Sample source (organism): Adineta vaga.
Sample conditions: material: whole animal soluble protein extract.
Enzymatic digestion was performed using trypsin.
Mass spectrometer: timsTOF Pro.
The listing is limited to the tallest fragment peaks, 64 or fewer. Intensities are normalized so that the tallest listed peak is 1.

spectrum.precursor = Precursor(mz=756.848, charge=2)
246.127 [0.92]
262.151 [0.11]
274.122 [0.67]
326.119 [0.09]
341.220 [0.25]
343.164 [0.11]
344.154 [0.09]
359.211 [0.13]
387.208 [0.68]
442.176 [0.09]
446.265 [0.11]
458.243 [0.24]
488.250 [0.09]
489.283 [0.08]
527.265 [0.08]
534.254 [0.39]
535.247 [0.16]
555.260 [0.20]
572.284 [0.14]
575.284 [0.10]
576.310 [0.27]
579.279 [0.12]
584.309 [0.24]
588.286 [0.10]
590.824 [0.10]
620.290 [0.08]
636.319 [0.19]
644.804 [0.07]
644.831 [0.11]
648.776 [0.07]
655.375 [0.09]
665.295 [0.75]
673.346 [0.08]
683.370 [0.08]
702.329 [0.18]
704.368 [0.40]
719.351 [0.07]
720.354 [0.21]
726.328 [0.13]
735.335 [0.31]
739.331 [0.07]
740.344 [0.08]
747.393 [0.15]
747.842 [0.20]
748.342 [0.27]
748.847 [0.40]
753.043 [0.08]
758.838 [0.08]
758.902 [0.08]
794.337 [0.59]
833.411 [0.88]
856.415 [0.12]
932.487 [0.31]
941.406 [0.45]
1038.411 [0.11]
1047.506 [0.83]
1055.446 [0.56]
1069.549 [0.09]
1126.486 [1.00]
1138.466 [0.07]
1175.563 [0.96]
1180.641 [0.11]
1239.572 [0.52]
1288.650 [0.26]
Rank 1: C[Carbamidomethyl]LIANFEMGNDTK, probability 99%
Modifications: carbamidomethylation on C1
Matched intensity: 51%
Backbone bonds with an ion: 7 of 12
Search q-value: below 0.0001
Order not fixed by the main ion series: C1-L2, G9-K13
Annotation: a2 at 246.13 | b2 at 274.12 | a3 at 359.21 | b3 at 387.21 | b4 at 458.24 | y5 at 534.25 | b5-NH3 at 555.26 | b5 at 572.28 | y11²⁺ at 620.29 | y6 at 665.30 | b6-NH3 at 702.33 | b6 at 719.35 | precursor-H2O²⁺ at 747.84 | precursor-NH3²⁺ at 748.34 | precursor-NH3²⁺+i at 748.85 | y7 at 794.34 | y8 at 941.41 | y9-NH3 at 1038.41 | y9 at 1055.45 | y10 at 1126.49 | y11 at 1239.57